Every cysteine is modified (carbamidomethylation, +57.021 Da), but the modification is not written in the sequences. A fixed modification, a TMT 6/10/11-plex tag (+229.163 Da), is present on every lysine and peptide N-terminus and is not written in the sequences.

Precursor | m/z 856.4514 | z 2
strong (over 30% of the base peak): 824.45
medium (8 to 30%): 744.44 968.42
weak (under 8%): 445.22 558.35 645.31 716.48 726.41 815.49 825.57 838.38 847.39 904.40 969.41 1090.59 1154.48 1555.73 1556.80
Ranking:
* TGGISVP(ox)GPMGPSGPR - likely, 80%
Neutral mass: 1710.888 Da
Peak annotations:
m/z 445.22: b3
m/z 558.35: b4
m/z 645.31: b5
m/z 716.48: a6
m/z 726.41: b6-H2O
m/z 744.44: b6
m/z 838.38: y9-NH3
m/z 847.39: prec-H2O(2+)
m/z 968.42: y10
m/z 969.41: y10+i
m/z 1154.48: y12

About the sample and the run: The sample is from Homo sapiens. Digestion enzyme: trypsin. How were the spectra acquired? On Orbitrap Fusion, using CID. The fragment scans are low resolution (about ±0.5 m/z).